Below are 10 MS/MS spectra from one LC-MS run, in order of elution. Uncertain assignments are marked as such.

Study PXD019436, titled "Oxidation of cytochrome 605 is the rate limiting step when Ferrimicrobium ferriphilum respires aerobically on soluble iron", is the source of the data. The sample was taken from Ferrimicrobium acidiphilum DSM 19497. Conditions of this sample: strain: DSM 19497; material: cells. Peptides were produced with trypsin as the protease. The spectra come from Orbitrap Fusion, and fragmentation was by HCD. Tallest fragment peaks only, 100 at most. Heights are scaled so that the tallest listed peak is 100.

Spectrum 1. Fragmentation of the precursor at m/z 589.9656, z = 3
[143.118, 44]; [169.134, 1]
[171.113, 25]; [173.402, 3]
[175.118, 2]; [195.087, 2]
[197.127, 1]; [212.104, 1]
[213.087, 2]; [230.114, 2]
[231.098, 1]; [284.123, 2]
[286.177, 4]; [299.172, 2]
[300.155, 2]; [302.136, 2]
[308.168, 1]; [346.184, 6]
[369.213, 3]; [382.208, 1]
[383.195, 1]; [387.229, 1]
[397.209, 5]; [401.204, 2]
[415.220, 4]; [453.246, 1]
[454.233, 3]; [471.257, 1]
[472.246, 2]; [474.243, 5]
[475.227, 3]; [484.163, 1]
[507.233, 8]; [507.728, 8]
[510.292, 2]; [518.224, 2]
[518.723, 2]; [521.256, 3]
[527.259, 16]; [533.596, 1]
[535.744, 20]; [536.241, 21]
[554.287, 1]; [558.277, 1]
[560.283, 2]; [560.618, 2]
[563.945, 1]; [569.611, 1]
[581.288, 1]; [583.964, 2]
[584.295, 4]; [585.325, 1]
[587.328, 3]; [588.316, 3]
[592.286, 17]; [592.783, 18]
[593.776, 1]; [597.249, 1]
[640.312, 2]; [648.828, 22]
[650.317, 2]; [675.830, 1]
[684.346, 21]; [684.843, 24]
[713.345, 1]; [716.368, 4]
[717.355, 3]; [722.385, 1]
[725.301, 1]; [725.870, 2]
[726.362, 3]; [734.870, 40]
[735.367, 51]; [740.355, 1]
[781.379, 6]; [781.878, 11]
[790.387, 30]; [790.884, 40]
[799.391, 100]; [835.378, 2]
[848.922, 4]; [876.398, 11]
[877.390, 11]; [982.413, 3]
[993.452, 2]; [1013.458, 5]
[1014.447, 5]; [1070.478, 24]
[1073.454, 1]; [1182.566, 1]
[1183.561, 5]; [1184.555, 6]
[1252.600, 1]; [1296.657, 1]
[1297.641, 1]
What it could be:
#1 AVQ(deam)TALIGHC(cam)ELQGNR, high, 98%
Monoisotopic mass: 1766.8734 Da
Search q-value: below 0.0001
Residues whose order the peaks leave open: G14-N15
Annotated peaks:
y14++	799.391
y13++ isotope	735.367
a2+	143.118
y14-NH3++	790.884
y13++	734.870
y14-H2O++	790.387
b2+	171.113
y12++ isotope	684.843
y9+	1070.478
y11++	648.828
y12++	684.346
y9++ isotope	536.241
y9++	535.744
y10++ isotope	592.783
y10++	592.286
y7+	876.398
y8++	507.233
y3+	346.184
y10+ isotope	1184.555
y10+	1183.561
y8+	1013.458
y4+	474.243
int(Q(deam)TAL)	415.220
y6+	716.368
prec-NH3+++	584.295
y15++	848.922
int(TAL)	286.177
y5+	587.328
y13-NH3++	726.362
b5-H2O+	454.233
int(LQG)	299.172
y13-H2O++	725.870
int(GH)	195.087
int(Q(deam)TA)	302.136
prec-H2O+++	583.964
y1+	175.118
int(Q(deam)TA-H2O)	284.123
int(Q(deam)T-H2O)	213.087
b3+	300.155
y11-NH3++	640.312
b4+	401.204
y12-NH3++	675.830
int(Q(deam)T)	231.098
b6+	585.325
y11+	1296.657
b4-H2O+	383.195
int(GHC(cam)E)	484.163

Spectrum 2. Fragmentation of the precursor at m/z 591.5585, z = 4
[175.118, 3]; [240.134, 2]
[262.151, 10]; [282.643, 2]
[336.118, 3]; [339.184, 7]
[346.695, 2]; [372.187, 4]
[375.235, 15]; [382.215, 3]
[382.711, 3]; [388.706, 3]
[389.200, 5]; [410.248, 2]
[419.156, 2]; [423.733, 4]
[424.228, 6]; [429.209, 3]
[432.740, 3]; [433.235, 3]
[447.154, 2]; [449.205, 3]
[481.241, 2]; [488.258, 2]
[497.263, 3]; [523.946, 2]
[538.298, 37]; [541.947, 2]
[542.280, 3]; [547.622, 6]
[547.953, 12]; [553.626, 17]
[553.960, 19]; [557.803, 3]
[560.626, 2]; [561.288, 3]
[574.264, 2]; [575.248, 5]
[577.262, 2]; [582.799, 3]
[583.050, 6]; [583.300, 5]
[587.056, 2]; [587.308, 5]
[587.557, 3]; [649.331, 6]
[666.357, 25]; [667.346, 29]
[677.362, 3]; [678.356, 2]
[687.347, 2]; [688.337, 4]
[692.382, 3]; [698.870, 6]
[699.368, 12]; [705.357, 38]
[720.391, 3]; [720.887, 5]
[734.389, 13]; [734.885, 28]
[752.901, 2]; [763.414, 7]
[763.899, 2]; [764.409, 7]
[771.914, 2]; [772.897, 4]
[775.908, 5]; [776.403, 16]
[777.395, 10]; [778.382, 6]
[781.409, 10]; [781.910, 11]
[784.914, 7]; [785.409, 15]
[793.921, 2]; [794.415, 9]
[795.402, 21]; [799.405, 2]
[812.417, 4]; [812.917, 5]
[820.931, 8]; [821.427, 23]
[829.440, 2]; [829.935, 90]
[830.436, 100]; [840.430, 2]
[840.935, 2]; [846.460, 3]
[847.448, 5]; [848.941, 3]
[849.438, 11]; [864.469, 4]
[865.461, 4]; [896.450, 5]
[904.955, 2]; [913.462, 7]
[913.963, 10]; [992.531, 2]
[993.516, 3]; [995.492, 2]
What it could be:
#1 KQN(deam)GYIPGVRPGQATQ(deam)QYLSR, low, 45%
#2 KQN(deam)GYIPGVRPGQATQQ(deam)YLSR, low, 40%
#3 KQ(deam)NGYIPGVRPGQATQ(deam)QYLSR, very low, 5%
#4 KQ(deam)NGYIPGVRPGQATQQ(deam)YLSR, very low, 5%
The peaks do not settle the modification site.
Annotated peaks (first sequence):
y15++ isotope	830.436
y15++	829.935
b6+	705.357
y4+	538.298
y5+	666.357
y15-NH3++	821.427
y6+	795.402
y15+++ isotope	553.960
y15+++	553.626
b15-NH3++	776.403
y3+	375.235
b14++	734.389
b16++	849.438
y14++ isotope	781.910
y14++	781.409
b17++ isotope	913.963
y2+	262.151
y6-H2O+	777.395
y15-H2O++	820.931
b17++	913.462
b15++	784.914
y5-NH3+	649.331
b13++	698.870
b15-H2O++	775.908
y7+	896.450
b5-NH3+	575.248
prec-H2O++++ isotope	587.308
y6-H2O++	389.200
b3+	372.187
b6-NH3+	688.337
y14-NH3++	772.897
prec-H2O++++ 2nd isotope	587.557
int(N(deam)GY)	336.118
int(N(deam)GYI)	449.205
y1+	175.118
b4+	429.209
b10++	557.803
a6+	677.362
b16-H2O++ isotope	840.935
b17-NH3++	904.955
y13++	752.901
int(PGVR)	410.248
b5-H2O+	574.264
prec-H2O++++	587.056
b6-H2O+	687.347
b2-NH3+	240.134
b16-H2O++	840.430

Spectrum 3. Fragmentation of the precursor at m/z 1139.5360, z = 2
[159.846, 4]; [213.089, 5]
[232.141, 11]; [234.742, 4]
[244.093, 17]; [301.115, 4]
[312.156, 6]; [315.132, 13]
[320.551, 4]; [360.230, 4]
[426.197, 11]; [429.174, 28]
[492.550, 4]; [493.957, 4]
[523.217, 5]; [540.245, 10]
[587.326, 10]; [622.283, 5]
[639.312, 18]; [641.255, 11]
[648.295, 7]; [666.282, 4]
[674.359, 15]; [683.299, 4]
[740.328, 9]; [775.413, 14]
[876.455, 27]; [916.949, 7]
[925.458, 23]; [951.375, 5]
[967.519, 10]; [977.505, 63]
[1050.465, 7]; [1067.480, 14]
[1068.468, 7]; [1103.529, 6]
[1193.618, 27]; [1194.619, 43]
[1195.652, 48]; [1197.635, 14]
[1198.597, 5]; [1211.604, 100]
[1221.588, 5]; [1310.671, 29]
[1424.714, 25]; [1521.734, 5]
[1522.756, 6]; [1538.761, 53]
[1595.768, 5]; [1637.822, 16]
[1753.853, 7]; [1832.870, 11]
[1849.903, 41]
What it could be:
#1 (cam)-ADANPDVNNVAYTTTSNQLGR, low, 60%
Annotated peaks:
y11+	1211.604
y9+	977.505
y14+	1538.761
y17+	1849.903
y12+	1310.671
b4+	429.174
y8+	876.455
y13+	1424.714
y17++	925.458
int(PDVNNV)	639.312
b2+	244.093
y15+	1637.822
y6+	674.359
b10+	1067.480
y7+	775.413
b3+	315.132
y2+	232.141
b6+	641.255
int(NPDV)	426.197
y17-NH3+	1832.870
y5+	587.326
int(PDVNN)	540.245
b7+	740.328
y17-NH3++	916.949
int(PDV)	312.156
b9-NH3+	951.375
y14-NH3+	1521.734
int(PD)	213.089
int(DAN)	301.115

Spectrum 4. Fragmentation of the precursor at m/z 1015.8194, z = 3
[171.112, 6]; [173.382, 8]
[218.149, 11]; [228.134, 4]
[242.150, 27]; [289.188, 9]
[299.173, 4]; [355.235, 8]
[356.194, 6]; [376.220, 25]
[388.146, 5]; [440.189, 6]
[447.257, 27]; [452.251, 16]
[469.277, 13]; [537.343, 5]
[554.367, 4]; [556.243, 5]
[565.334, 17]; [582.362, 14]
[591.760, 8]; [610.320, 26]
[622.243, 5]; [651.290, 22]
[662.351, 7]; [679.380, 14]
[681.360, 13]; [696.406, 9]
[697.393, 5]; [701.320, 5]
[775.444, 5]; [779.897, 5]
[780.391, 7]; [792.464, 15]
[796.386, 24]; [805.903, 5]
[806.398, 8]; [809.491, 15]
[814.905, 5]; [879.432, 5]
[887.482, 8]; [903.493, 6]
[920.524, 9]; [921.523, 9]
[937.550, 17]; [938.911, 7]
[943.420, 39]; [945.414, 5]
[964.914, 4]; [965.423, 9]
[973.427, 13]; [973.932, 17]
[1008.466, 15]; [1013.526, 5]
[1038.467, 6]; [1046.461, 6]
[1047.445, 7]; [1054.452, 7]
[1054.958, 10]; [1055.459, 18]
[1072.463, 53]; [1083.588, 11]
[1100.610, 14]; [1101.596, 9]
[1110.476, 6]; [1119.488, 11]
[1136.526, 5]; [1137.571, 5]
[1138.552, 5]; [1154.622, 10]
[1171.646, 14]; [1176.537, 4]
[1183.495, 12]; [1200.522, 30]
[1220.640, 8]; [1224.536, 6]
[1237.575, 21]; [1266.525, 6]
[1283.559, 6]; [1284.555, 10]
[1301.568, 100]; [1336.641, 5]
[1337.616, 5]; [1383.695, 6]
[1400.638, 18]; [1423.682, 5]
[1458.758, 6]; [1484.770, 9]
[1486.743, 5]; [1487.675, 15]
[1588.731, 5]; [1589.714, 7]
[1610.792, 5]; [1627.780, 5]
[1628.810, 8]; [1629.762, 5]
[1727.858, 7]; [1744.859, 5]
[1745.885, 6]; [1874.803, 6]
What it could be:
#1 GLALNLNLQYAN(deam)GNTSVTQEM(ox)DAYASAAK, medium, 80%
#2 GLALNLNLQYANGN(deam)TSVTQEM(ox)DAYASAAK, very low, 10%
The peaks do not settle the modification site.
Annotated peaks (first sequence):
y12+	1301.568
y10+	1072.463
y9+	943.420
y11+	1200.522
b3+	242.150
y5+	447.257
y6+	610.320
y4+	376.220
y8+	796.386
y12++	651.290
y12-CH4SO+	1237.575
y13+	1400.638
y20++ isotope	1055.459
b6-NH3+	565.334
b9+	937.550
y19++ isotope	973.932
b5-NH3+	452.251
y14+	1487.675
b8+	809.491
y10-CH4SO+	1008.466
b8-NH3+	792.464
b11+	1171.646
b10+	1100.610
b6+	582.362
b7-NH3+	679.380
y7+	681.360
y19++	973.427
b5+	469.277
y11-NH3+	1183.495
b10-NH3+	1083.588
y2+	218.149
b11-NH3+	1154.622
y20++	1054.958
y12-NH3+	1284.555
b7+	696.406
y19-NH3++ isotope	965.423
b9-NH3+ isotope	921.523
b9-NH3+	920.524
y3+	289.188
y11-H2O++	591.760
b4+	355.235
y10-H2O+	1054.452
b17-NH3+	1727.858
int(NLQ)	356.194
y12-H2O+	1283.559
b2+	171.112
y18+	1874.803
y21-NH3++	1110.476
y11-CH4SO+	1136.526
int(N(deam)GNT)	388.146
y13-CH4SO+	1336.641
y15+	1588.731
int(LN)	228.134
a6+	554.367
y19-NH3++	964.914
int(ALN)	299.173

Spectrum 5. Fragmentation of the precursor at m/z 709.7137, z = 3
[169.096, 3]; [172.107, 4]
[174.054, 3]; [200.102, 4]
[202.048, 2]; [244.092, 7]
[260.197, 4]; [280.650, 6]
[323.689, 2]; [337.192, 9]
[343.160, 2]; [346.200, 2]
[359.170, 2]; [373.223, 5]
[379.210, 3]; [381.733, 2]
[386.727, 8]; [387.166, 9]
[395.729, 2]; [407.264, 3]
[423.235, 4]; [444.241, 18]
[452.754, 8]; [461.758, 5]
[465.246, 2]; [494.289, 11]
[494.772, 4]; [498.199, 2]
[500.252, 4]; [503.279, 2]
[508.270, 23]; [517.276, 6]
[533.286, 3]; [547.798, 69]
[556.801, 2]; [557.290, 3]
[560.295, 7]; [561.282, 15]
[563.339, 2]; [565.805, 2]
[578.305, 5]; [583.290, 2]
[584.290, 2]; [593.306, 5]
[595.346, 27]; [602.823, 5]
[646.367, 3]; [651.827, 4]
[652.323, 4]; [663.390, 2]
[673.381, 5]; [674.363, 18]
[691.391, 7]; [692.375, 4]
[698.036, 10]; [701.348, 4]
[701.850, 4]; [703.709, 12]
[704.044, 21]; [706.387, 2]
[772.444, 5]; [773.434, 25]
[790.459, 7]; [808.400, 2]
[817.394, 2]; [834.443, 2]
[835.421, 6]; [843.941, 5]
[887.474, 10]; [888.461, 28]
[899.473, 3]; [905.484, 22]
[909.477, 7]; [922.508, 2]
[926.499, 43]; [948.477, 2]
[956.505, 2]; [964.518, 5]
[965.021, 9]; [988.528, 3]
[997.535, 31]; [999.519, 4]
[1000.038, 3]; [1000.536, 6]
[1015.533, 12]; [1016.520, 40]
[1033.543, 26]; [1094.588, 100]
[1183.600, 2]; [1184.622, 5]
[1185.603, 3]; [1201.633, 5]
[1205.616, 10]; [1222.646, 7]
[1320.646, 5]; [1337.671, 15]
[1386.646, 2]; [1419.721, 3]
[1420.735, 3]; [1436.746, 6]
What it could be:
#1 QALQHLVDQPAW(diox)ITSFLK, fairly high, 90%
Monoisotopic mass: 2126.1160 Da
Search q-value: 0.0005
Residues whose order the peaks leave open: L3-Q4, W12-I13, T14-S15, L17-K18
Annotated peaks:
y9+	1094.588
y9++	547.798
y7+	926.499
b9-NH3+	1016.520
y8+	997.535
b8-NH3+	888.461
y5+	595.346
b9+	1033.543
b7-NH3+	773.434
b9-H2O++	508.270
b8+	905.484
prec-NH3+++	704.044
b8-H2O++	444.241
b6-NH3+	674.363
b5-NH3+	561.282
y11+	1337.671
prec-H2O+++	703.709
b9-H2O+	1015.533
y10-NH3+	1205.616
b8-H2O+	887.474
b6-H2O++	337.192
y16++ isotope	965.021
int(PAW(diox))	387.166
b7-H2O++	386.727
b6+	691.391
b7+	790.459
b5-H2O+	560.295
y7-NH3+	909.477
y10+	1222.646
int(DQ)	244.092
y12+	1436.746
b9++	517.276
b5-H2O++	280.650
y17++ isotope	1000.536
b5+	578.305
y10-H2O++	602.823
b6-H2O+	673.381
y16++	964.518
y11-NH3+	1320.646
y14++	843.941
b11+	1201.633
b7-H2O+	772.444
a2+	172.107
y2+	260.197
b12-H2O++ isotope	701.850
int(PAW(diox)I)	500.252
b12-H2O++	701.348
b4-H2O+	423.235
b2+	200.102
y15-NH3++	899.473
int(PA)	169.096
y3+	407.264
y17++	1000.038
int(LQH)	379.210
b10-NH3++	557.290
int(HLVD)	465.246
a6+	663.390
b7++	395.729
int(VDQ)	343.160
b6++	346.200
b10-H2O++	556.801
b10++	565.805

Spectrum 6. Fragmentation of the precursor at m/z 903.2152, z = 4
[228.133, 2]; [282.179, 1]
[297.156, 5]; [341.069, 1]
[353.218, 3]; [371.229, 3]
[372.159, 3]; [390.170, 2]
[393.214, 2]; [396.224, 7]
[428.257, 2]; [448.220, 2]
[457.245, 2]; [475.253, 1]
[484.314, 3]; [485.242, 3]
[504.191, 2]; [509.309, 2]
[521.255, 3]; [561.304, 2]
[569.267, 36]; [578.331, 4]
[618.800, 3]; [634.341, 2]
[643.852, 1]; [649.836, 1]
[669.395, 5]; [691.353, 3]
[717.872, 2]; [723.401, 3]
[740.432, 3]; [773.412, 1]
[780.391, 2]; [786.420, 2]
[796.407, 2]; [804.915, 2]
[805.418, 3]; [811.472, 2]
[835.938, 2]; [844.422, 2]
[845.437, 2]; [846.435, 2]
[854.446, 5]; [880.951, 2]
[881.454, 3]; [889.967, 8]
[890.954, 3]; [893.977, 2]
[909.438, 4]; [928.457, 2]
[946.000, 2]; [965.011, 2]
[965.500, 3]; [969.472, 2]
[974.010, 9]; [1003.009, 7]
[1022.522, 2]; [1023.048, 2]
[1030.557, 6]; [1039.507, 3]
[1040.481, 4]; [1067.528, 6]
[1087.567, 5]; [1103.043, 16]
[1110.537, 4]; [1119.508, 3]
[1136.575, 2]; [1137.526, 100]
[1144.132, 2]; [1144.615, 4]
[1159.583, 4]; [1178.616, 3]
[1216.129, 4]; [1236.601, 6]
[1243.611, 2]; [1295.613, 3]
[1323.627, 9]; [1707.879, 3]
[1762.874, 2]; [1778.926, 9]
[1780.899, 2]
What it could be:
#1 AVSLLNAAAGNGIAHTM(ox)VAPALNLSVPMW(diox)GLSGTEK, fairly high, 85%
Monoisotopic mass: 3608.8331 Da
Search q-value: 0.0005
Residues whose order the peaks leave open: A1-L4, N6-A7, G10-A14, H15-M17, P20-A21, S32-K36
Annotated peaks:
y10+	1137.526
y10++	569.267
y12+	1323.627
b19+	1778.926
b21++	974.010
b19++	889.967
int(PALN)	396.224
y11+	1236.601
b22++	1030.557
b23++	1087.567
b18++	854.446
b7+	669.395
y9+	1040.481
y8+	909.438
y10-H2O+	1119.508
b8+	740.432
b18+	1707.879
b4-H2O+	353.218
b19-NH3++	881.454
y5+	521.255
b11-NH3+	965.500
b5+	484.314
b17++ isotope	805.418
b8-NH3+	723.401
b25-H2O++	1178.616
y11++	618.800
y7+	691.353
b4+	371.229
b17++	804.915
b9+	811.472
int(PALNL)	509.309
b18-H2O++	845.437
int(LN)	228.133
b24++	1144.132
b19-H2O++	880.951
b12-NH3+	1022.522
b21-H2O++	965.011
y6+	634.341
int(PMW(diox)G)	504.191
y22+++	796.407

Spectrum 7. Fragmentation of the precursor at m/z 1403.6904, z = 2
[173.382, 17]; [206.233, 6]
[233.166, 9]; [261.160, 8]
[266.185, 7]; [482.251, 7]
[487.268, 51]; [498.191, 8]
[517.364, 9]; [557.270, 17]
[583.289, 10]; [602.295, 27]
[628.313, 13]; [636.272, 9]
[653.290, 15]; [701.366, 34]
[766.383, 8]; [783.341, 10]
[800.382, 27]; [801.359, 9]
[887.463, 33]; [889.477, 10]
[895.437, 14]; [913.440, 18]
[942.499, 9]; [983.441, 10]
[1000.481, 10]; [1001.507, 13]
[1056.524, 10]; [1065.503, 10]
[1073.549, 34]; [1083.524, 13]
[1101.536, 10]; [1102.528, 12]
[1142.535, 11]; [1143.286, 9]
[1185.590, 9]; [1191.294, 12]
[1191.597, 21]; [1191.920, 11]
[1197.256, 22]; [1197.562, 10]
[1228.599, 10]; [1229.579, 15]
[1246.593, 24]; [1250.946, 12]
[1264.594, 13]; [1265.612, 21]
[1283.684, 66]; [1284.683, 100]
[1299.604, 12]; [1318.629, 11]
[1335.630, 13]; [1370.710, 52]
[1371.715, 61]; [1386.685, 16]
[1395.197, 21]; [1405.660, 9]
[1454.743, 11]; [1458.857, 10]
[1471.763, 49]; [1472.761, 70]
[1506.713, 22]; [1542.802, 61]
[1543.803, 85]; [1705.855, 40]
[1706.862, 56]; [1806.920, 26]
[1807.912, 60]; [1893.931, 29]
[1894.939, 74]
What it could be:
#1 FLN(-nh3)AQAGDLSTYATSPIWSVVDGPWK, low, 50%
#2 FLNAQ(-nh3)AGDLSTYATSPIWSVVDGPWK, very low, 20%
The peaks do not settle the modification site.
Annotated peaks (first sequence):
y11+ isotope	1284.683
y14+ isotope	1543.803
y13+ isotope	1472.761
y11+	1283.684
y14+	1542.802
y12+ isotope	1371.715
y15+ isotope	1706.862
y12+	1370.710
y4+	487.268
y13+	1471.763
y15+	1705.855
y9+	1073.549
y6+	701.366
y8+	887.463
y17+	1893.931
y5+	602.295
y16+	1806.920
b12-H2O+	1246.593
prec-NH3++	1395.197
b9+	913.440
b5+	557.270
b9-H2O+	895.437
b6+	628.313
b12+	1264.594
b11-H2O+	1083.524
b13+	1335.630
y13-NH3+	1454.743
b8-NH3+	783.341
y9-NH3+	1056.524
b10-NH3+	983.441
b11+	1101.536
b10+	1000.481
a2+	233.166
b2+	261.160

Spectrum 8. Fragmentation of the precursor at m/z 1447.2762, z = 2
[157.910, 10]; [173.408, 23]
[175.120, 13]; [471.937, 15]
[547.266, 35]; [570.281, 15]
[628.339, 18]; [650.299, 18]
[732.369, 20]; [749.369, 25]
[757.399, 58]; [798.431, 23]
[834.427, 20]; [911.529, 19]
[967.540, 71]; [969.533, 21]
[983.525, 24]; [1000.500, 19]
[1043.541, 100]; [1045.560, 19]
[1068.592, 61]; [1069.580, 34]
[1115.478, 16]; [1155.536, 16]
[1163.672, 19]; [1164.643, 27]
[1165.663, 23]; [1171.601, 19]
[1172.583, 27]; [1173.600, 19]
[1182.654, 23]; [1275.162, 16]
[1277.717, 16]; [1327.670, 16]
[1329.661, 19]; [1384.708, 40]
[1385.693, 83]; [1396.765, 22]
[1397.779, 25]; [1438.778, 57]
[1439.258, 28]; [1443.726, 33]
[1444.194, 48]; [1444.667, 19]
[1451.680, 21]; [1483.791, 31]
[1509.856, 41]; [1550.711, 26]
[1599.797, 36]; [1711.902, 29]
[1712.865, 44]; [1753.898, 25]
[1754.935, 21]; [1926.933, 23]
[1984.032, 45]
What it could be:
#1 LGQ(deam)SQLLGLGTILDVGGVQPLTNALN(deam)DGK, very low, 25%
#2 LGQSQ(deam)LLGLGTILDVGGVQPLTNALN(deam)DGK, very low, 20%
#3 LGQSQLLGLGTILDVGGVQ(deam)PLTNALN(deam)DGK, very low, 20%
The peaks do not settle the modification site.
Annotated peaks (first sequence):
y10+	1043.541
prec-NH3++	1438.778
b15+	1509.856
y14+	1384.708
y5+	547.266
b11+	1069.580
y15+	1483.791
y17+	1711.902
b12-H2O+	1164.643
y20-NH3++	983.525
b12-NH3+	1165.663
b12+	1182.654
b8+	798.431
y11+	1171.601
b9+	911.529
b6+	628.339
y13+	1327.670

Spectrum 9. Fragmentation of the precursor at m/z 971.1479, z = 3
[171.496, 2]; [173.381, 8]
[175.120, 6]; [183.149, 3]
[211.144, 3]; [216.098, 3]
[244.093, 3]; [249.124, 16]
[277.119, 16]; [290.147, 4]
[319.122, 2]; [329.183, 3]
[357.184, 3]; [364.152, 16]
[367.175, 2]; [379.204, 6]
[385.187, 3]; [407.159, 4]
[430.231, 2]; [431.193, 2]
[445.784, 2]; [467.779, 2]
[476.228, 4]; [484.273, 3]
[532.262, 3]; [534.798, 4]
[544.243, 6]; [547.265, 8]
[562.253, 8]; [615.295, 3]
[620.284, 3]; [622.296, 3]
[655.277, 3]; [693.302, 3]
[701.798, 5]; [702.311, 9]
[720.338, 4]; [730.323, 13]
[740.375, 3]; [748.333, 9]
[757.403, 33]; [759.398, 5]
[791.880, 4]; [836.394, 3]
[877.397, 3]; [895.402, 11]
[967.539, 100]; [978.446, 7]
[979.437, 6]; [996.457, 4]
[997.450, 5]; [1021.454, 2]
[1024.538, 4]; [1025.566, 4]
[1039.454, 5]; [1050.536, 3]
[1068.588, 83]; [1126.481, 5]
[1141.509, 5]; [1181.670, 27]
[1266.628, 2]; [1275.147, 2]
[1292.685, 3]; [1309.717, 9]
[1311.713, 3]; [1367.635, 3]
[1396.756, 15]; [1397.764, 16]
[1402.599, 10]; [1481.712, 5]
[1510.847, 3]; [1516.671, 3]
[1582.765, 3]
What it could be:
#1 (+26)-SYSPTWFTYNELSQITPLPIAWDR, medium, 80%
Annotated peaks:
y8+	967.539
y9+	1068.588
y6+	757.403
y10+	1181.670
b3+	364.152
b2+	277.119
a2+	249.124
y12+ isotope	1397.764
y12+	1396.756
b6-H2O+	730.323
b7+	895.402
b11+	1402.599
b6+	748.333
y4+	547.265
b5+	562.253
b8-H2O+	978.446
b5-H2O+	544.243
y6++	379.204
y1+	175.120
b9-H2O+	1141.509
y2+	290.147
y3+	476.228
b8+	996.457
y9++	534.798
a6+	720.338
int(YNE)	407.159
int(LSQ)	329.183
b7-H2O+	877.397
y6-NH3+	740.375
int(NE)	244.093
y8++	484.273
int(PL-CO)	183.149
int(SQ)	216.098
int(PL)	211.144
int(PTW)	385.187
int(SQIT)	430.231

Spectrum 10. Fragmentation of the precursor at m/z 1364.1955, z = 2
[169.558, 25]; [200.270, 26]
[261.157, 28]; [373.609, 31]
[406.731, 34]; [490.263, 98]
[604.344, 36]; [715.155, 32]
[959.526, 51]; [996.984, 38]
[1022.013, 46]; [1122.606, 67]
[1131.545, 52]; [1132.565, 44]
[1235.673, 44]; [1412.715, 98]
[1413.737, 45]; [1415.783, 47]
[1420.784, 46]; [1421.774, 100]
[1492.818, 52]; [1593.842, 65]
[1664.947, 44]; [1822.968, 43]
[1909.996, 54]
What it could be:
#1 LIAYNDQSSAATASVLYNQ(deam)LITQNK, very low, 35%
#2 LIAYNDQSSAATASVLYN(deam)QLITQNK, very low, 25%
#3 LIAYNDQSSAATASVLYNQLITQ(deam)NK, very low, 15%
The peaks do not settle the modification site.
Annotated peaks (first sequence):
y12+	1421.774
y4+	490.263
y9+	1122.606
y14+	1593.842
y18+	1909.996
y13+	1492.818
y8+	959.526
y10+	1235.673
y17+	1822.968
y2+	261.157